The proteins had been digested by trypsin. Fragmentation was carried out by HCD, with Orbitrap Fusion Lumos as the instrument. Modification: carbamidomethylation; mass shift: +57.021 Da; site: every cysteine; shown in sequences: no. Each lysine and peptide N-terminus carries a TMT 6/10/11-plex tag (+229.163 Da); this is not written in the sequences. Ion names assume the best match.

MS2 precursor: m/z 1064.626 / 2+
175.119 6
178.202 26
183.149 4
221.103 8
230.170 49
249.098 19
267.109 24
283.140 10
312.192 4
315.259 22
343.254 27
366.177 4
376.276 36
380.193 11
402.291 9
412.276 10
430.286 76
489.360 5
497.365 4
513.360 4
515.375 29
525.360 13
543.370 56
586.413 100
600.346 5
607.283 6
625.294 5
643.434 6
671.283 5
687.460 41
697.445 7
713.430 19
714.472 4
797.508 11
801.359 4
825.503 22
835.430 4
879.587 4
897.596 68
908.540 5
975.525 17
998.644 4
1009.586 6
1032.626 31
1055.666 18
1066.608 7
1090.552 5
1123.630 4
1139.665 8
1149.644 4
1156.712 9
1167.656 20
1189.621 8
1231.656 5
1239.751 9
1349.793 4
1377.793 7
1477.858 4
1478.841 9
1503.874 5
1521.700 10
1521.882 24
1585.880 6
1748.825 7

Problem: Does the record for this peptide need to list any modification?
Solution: Yes. Reportable: oxidation on M7.

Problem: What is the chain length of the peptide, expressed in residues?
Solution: Residues: 16.

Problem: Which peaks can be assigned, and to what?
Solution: 376.276 -> y1+, 489.360 -> y2+, 586.413 -> y3+, 687.460 -> y4+, 897.596 -> y6+, 998.644 -> y7+, 1055.666 -> y8+, 1156.712 -> y9+, 1585.880 -> y13+, 343.254 -> b1+, 430.286 -> b2+, 543.370 -> b3+, 697.445 -> b5+, 825.503 -> b6+, 1231.656 -> b10+, 879.587 -> y6-H2O+, 1239.751 -> y10-CH4SO+, 1521.882 -> y13-CH4SO+, 412.276 -> b2-H2O+, 525.360 -> b3-H2O+, 908.540 -> b7-CH4SO+, 1009.586 -> b8-CH4SO+, 1066.608 -> b9-CH4SO+, 1167.656 -> b10-CH4SO+, 1377.793 -> b12-CH4SO+, 1478.841 -> b13-CH4SO+, 315.259 -> a1+, 402.291 -> a2+, 515.375 -> a3+, 797.508 -> a6+, 1032.626 -> precursor-CH4SO++, 283.140 -> internal PGQ, 312.192 -> internal TPI, 230.170 -> tag ion

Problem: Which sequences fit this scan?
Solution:
1) ISLPGQM(ox)TGTPITPLK (confident, 99%)

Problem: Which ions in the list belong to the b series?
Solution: b1, b2, b3, b5, b6 and b10.